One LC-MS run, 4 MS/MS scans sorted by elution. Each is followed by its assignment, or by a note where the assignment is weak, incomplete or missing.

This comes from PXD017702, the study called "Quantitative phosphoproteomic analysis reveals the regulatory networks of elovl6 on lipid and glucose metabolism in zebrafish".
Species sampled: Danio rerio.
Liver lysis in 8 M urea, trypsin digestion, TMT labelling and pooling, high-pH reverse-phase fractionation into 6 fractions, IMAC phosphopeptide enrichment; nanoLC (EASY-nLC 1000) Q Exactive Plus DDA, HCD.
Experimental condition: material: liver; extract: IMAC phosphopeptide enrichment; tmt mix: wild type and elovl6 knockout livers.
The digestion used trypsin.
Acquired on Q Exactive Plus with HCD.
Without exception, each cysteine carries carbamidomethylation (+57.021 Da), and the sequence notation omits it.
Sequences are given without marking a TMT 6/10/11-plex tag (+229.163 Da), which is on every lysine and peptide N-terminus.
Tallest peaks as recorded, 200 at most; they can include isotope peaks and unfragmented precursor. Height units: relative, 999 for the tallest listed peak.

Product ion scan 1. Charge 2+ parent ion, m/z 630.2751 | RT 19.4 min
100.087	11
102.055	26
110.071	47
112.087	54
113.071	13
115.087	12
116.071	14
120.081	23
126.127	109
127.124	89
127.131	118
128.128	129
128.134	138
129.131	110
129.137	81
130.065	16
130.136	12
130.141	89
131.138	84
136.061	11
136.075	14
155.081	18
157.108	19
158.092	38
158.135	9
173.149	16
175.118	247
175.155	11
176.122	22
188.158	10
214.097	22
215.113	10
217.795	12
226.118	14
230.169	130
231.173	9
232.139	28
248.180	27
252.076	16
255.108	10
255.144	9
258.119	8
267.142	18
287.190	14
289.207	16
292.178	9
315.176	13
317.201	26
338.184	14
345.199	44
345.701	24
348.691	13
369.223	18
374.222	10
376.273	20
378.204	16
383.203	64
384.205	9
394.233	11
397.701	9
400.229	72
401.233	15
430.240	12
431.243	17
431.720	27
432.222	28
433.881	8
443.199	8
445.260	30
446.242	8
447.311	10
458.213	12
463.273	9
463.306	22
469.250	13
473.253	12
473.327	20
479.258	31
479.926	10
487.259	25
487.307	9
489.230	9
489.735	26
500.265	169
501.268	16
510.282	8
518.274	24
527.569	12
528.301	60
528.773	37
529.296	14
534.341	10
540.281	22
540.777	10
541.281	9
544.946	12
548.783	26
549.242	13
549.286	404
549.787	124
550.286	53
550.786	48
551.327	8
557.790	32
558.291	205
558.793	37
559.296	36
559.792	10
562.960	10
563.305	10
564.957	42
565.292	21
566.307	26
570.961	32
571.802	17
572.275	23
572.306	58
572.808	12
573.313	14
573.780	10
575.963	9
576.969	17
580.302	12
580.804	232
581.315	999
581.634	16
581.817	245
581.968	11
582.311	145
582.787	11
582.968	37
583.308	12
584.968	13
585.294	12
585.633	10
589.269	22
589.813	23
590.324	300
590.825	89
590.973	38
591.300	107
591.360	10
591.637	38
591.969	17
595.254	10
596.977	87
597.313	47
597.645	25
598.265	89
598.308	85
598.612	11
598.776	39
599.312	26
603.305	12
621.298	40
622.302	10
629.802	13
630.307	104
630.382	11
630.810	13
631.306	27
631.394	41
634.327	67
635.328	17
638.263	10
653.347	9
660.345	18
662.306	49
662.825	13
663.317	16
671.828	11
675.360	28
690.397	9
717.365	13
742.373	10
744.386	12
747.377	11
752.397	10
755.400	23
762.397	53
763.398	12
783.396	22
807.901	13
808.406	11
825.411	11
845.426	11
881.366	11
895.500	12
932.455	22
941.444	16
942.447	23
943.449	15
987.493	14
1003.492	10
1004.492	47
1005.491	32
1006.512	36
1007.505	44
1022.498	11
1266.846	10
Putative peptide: GSGS[Phospho]PWM[Oxidation]GR, good
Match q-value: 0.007
Order not fixed by the main ion series: P5-W6
Interpreted peaks: Imm-R-NH3 at 112.09; reporter at 126.13; reporter at 127.12; reporter at 127.13; reporter at 128.13; reporter at 128.13; reporter at 129.13; reporter at 129.14; reporter at 130.14; reporter at 130.14; reporter at 131.14; y1-H2O at 157.11; y1-NH3 at 158.09; y1 at 175.12; y1+i at 176.12; y2-NH3 at 215.11; cleaved tag at 230.17; cleaved tag+i at 231.17; y2 at 232.14; b1 at 287.19; y3-CH4SO at 315.18; b2 at 374.22; b3 at 431.24; b4-H3PO4 at 500.27; b4-H3PO4+i at 501.27; b5-H3PO4 at 597.31; y5-CH4SO at 598.31; y5-CH4SO+i at 599.31; y5 at 662.31; b6-H3PO4 at 783.40; b6 at 881.37

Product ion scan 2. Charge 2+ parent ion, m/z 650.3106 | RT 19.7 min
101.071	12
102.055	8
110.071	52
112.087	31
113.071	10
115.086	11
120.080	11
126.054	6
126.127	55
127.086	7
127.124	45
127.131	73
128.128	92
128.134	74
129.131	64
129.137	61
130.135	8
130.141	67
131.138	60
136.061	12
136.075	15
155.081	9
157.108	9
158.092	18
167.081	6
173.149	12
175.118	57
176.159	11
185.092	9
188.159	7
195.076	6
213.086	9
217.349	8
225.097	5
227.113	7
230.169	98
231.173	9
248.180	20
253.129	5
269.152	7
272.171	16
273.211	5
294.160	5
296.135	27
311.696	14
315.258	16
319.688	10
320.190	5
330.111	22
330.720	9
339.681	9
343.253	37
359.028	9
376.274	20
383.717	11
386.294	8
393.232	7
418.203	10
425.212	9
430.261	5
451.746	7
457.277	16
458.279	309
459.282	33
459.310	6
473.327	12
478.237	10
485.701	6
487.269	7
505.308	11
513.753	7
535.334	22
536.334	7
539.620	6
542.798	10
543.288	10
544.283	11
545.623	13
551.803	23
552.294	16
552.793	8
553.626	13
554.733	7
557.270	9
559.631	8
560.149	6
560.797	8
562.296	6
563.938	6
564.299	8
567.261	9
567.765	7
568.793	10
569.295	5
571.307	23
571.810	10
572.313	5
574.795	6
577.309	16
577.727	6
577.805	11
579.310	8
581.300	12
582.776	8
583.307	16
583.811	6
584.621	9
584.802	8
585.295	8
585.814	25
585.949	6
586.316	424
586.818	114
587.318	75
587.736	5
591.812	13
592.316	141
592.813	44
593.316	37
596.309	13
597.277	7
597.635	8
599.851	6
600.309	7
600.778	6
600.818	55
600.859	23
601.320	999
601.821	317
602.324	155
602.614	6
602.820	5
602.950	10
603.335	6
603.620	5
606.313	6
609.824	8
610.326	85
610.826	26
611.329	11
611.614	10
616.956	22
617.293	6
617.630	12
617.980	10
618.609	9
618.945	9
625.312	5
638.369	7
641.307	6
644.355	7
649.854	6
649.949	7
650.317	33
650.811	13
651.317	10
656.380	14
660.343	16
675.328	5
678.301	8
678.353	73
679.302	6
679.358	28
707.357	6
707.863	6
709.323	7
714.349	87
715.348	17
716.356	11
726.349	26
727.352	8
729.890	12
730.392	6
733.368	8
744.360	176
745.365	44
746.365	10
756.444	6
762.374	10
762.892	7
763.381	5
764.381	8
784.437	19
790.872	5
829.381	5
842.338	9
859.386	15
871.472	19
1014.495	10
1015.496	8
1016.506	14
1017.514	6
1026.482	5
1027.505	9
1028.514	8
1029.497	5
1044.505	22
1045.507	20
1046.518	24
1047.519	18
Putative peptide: LDPTQSSS[Phospho]R, tentative; alternatively LDPTQSS[Phospho]SR, tentative; alternatively LDPTQS[Phospho]SSR, speculative
Interpreted peaks under the best match: Imm-Q at 101.07; Imm-R-NH3 at 112.09; reporter at 126.13; reporter at 127.12; reporter at 127.13; reporter at 128.13; reporter at 128.13; reporter at 129.13; reporter at 129.14; reporter at 130.14; reporter at 130.14; reporter at 131.14; y1-H2O at 157.11; y1-NH3 at 158.09; y1 at 175.12; internal DP-CO at 185.09; internal DP at 213.09; cleaved tag at 230.17; cleaved tag+i at 231.17; a1 at 315.26; b1 at 343.25; y4-H3PO4 at 418.20; b2 at 458.28; b2+i at 459.28; prec-H3PO4²⁺ at 601.32; prec-H3PO4²⁺+i at 601.82; prec-H3PO4²⁺+2i at 602.32; b4-H2O at 638.37; prec-H2O²⁺ at 641.31; b4 at 656.38; y7-H3PO4 at 744.36; y7-H3PO4+i at 745.37; y7-H3PO4+2i at 746.37; a5 at 756.44; b5 at 784.44; y7 at 842.34; y8-H3PO4 at 859.39; b6 at 871.47

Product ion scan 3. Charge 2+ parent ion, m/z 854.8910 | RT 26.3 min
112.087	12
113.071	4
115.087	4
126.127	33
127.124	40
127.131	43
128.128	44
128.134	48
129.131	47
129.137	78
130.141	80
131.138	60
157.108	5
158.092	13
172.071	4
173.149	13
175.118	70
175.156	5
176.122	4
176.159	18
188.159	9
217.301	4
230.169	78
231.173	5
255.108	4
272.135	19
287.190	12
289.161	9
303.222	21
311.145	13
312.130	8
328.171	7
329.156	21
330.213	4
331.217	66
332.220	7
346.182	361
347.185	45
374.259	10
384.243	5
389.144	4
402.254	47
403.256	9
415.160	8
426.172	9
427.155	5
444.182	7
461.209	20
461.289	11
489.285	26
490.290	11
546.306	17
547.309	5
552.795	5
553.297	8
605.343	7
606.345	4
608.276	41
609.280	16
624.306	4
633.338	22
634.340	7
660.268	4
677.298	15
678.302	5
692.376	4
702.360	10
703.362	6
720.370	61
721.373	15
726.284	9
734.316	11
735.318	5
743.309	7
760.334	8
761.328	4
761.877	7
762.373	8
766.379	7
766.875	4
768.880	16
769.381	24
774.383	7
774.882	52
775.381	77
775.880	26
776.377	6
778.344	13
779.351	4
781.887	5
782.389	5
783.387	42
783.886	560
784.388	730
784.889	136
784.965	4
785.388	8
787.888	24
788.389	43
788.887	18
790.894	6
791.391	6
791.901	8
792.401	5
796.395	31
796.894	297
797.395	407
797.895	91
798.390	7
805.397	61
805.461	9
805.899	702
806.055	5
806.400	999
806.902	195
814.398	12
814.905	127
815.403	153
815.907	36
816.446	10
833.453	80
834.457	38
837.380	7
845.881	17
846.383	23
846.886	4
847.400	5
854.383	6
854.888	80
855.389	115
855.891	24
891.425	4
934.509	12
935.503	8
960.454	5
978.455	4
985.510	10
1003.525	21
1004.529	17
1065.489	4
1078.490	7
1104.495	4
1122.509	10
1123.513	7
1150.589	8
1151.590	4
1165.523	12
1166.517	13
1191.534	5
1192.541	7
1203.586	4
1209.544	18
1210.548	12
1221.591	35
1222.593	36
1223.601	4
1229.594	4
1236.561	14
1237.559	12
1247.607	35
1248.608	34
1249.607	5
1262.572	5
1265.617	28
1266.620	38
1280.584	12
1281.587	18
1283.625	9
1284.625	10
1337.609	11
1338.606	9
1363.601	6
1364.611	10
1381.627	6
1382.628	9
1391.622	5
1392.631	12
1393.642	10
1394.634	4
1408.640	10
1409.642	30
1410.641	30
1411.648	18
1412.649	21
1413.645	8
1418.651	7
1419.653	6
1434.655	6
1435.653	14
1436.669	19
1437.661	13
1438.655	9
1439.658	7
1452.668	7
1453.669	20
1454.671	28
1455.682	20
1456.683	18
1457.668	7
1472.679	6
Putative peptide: TASGSSITS[Phospho]FDGNR, firm
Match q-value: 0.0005
Order not fixed by the main ion series: none
Interpreted peaks: Imm-R-NH3 at 112.09; reporter at 126.13; reporter at 127.12; reporter at 127.13; reporter at 128.13; reporter at 128.13; reporter at 129.13; reporter at 129.14; reporter at 130.14; reporter at 131.14; y1-H2O at 157.11; y1-NH3 at 158.09; y1 at 175.12; y1+i at 176.12; cleaved tag at 230.17; cleaved tag+i at 231.17; y2-NH3 at 272.14; y2 at 289.16; a1 at 303.22; y3-H2O at 328.17; y3-NH3 at 329.16; b1 at 331.22; b1+i at 332.22; y3 at 346.18; y3+i at 347.19; a2 at 374.26; b2-H2O at 384.24; b2 at 402.25; b2+i at 403.26; y4-NH3 at 444.18; y4 at 461.21; a3 at 461.29; b3 at 489.29; b3+i at 490.29; b4 at 546.31; b4+i at 547.31; a5 at 605.34; a5+i at 606.35; y5 at 608.28; y5+i at 609.28; b5 at 633.34; b5+i at 634.34; y6-H3PO4 at 677.30; y6-H3PO4+i at 678.30; a6 at 692.38; b6-H2O at 702.36; b6-H2O+i at 703.36; b6 at 720.37; b6+i at 721.37; y7-H3PO4 at 778.34; y7-H3PO4+i at 779.35; a7 at 805.46; prec-H3PO4²⁺ at 805.90; prec-H3PO4²⁺+i at 806.40; prec-H3PO4²⁺+2i at 806.90; b7 at 833.45; b7+i at 834.46; prec-H2O²⁺ at 845.88; prec-H2O²⁺+i at 846.38; prec-H2O²⁺+2i at 846.89; prec²⁺ at 854.89; prec²⁺+i at 855.39; prec²⁺+2i at 855.89; y8-H3PO4 at 891.43; b8 at 934.51; y9-H3PO4 at 978.46; b9-H3PO4 at 1003.53; b9-H3PO4+i at 1004.53; y10-H3PO4 at 1065.49; y11-H3PO4 at 1122.51; y11-H3PO4+i at 1123.51; b10-H3PO4 at 1150.59; b10-H3PO4+i at 1151.59; y12-H3PO4 at 1209.54; y12-H3PO4+i at 1210.55; b11-H3PO4 at 1265.62; b11-H3PO4+i at 1266.62; y13-H3PO4 at 1280.58; y13-H3PO4+i at 1281.59; b11 at 1363.60; b13-H3PO4 at 1436.67; b13-H3PO4+i at 1437.66; b13-H3PO4+2i at 1438.66; b13-H3PO4+3i at 1439.66

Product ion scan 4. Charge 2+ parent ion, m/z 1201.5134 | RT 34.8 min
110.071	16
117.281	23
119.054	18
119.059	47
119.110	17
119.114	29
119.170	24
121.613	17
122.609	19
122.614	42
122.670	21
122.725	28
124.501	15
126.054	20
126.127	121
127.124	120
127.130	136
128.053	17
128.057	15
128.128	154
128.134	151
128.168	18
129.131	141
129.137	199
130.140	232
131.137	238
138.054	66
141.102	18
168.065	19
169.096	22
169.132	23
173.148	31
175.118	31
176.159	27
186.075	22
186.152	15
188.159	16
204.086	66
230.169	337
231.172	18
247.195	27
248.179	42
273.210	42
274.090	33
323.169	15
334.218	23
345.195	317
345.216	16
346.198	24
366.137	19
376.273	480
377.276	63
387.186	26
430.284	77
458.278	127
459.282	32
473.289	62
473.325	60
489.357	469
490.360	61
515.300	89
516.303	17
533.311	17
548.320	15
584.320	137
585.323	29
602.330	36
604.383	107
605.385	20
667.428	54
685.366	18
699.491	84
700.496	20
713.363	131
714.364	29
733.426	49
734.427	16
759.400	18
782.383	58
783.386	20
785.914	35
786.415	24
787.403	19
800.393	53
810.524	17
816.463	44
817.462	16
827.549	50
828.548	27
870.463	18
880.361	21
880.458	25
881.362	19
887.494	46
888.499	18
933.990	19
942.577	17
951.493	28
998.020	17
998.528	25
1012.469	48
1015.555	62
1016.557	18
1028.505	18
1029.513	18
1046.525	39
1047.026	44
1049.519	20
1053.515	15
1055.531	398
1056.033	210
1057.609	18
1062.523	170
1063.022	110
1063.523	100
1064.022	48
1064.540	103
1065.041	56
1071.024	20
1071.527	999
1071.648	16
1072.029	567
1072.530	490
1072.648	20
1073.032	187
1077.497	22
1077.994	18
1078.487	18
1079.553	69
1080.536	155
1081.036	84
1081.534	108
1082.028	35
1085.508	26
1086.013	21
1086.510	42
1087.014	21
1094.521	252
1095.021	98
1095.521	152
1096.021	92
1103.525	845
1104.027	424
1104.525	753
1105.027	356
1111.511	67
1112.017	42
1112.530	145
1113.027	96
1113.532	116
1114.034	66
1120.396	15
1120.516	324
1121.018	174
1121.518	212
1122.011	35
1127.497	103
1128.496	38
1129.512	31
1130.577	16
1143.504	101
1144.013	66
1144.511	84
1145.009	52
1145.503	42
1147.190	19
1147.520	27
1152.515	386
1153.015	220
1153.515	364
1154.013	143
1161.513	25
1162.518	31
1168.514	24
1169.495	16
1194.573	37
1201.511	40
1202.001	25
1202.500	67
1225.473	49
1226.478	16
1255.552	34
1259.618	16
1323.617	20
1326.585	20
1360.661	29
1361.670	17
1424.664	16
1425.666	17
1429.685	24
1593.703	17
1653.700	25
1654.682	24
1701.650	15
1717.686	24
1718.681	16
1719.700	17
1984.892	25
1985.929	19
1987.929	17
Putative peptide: DIGSES[Phospho]T[Phospho]EDQAM[Oxidation]EDIK, tentative; alternatively DIGS[Phospho]EST[Phospho]EDQAM[Oxidation]EDIK, tentative; alternatively DIGS[Phospho]ES[Phospho]TEDQAM[Oxidation]EDIK, speculative
Interpreted peaks under the best match: reporter at 126.13; reporter at 127.12; reporter at 127.13; reporter at 128.13; reporter at 128.13; reporter at 129.13; reporter at 129.14; reporter at 130.14; reporter at 131.14; cleaved tag at 230.17; cleaved tag+i at 231.17; b1 at 345.20; b1+i at 346.20; y1 at 376.27; y1+i at 377.28; internal IGSE at 387.19; a2 at 430.28; b2 at 458.28; b2+i at 459.28; y2 at 489.36; y2+i at 490.36; b3 at 515.30; b3+i at 516.30; b4-H2O at 584.32; b4-H2O+i at 585.32; b4 at 602.33; y3 at 604.38; y3+i at 605.39; b5-H2O at 713.36; b5-H2O+i at 714.36; y4 at 733.43; y4+i at 734.43; b6-H3PO4 at 800.39; y5-CH4SO at 816.46; y5-CH4SO+i at 817.46; b6-H2O at 880.36; y5 at 880.46; b6-H2O+i at 881.36; y6-CH4SO at 887.49; y6-CH4SO+i at 888.50; y6 at 951.49; y7-CH4SO at 1015.56; y7-CH4SO+i at 1016.56; y7-NH3 at 1062.52; y7-NH3+i at 1063.52; y7 at 1079.55; y8-CH4SO at 1130.58; prec-H3PO4²⁺ at 1152.52; prec-H3PO4²⁺+i at 1153.02; prec-H3PO4²⁺+2i at 1153.52; prec-H3PO4²⁺+3i at 1154.01; prec-CH4SO²⁺ at 1169.50; y8 at 1194.57; b9-H3PO4 at 1225.47; b9-H3PO4+i at 1226.48; y9-CH4SO at 1259.62; y9 at 1323.62